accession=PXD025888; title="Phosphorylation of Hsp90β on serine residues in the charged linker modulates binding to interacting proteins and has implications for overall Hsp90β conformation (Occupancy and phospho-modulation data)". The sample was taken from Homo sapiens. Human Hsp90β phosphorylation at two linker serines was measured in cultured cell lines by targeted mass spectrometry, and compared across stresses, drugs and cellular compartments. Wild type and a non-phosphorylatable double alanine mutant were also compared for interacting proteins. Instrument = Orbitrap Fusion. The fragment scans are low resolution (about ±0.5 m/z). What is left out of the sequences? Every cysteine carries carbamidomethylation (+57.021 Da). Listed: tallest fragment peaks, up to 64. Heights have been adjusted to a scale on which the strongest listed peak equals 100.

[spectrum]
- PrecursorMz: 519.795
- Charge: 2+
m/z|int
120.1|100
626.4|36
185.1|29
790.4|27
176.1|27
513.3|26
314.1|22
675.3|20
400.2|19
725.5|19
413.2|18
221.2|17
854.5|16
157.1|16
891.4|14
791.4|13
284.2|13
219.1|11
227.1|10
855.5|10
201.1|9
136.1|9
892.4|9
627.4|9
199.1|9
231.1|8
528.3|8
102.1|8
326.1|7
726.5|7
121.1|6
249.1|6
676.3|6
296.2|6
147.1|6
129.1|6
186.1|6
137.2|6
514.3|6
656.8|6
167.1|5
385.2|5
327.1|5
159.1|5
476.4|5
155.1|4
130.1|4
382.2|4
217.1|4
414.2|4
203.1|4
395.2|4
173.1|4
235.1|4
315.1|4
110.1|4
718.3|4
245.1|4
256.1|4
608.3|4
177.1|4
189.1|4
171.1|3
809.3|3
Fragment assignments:
a_2: 157.1
b_2 or y_1: 185.1
y_2: 256.1
b_3-H2O: 296.2
b_3: 314.1
y_3-NH3: 326.1
y_4-H2O: 382.2
a_4: 385.2
b_4-H2O: 395.2
y_4: 400.2
b_4: 413.2
b_4 iso1: 414.2
y_9++: 476.4
y_5: 513.3
y_5 iso1: 514.3
y_6: 626.4
y_6 iso1: 627.4
y_7: 725.5
y_7 iso1: 726.5
y_8 or b_9: 854.5
Peptide call: SPEVLLGSAR[+10.0083] (confidence 0.99)
Calculated monoisotopic mass: 1037.5745 Da
Matched intensity: 37%
Bonds covered: 6 of 9
Source protein: Cyclin-dependent kinase 1 (CDK1, P06493)
Location: 171-180
Taxon: Homo sapiens
Observed mass: 1037.575 Da